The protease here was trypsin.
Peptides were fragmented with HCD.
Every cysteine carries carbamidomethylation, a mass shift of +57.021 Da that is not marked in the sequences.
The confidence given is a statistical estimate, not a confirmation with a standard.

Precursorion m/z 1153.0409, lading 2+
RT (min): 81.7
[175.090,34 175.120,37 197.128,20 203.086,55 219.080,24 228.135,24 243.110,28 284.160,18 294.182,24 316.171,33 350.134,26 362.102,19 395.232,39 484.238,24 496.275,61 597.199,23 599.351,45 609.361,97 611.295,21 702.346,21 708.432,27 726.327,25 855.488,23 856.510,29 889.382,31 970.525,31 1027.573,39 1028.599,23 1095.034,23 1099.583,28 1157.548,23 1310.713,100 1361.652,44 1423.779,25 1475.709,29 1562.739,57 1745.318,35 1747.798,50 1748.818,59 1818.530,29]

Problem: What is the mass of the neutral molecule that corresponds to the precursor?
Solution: (m/z − 1.00728) × 2 = 2304.067 Da.

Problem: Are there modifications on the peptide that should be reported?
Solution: No, nothing to report.

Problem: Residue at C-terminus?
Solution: K = lysine.

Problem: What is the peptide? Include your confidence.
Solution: AMLNQGQSNDFEDFVLTTFK - strong

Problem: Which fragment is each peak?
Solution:
294.182	y2
395.232	y3
496.275	y4
609.361	y5
708.432	y6
855.488	y7
970.525	y8
1099.583	y9
1361.652	y11
1475.709	y12
1562.739	y13
1747.798	y15
203.086	b2
316.171	b3
726.327	b7-17
175.090	a2
228.135	internal LN
243.110	internal NQ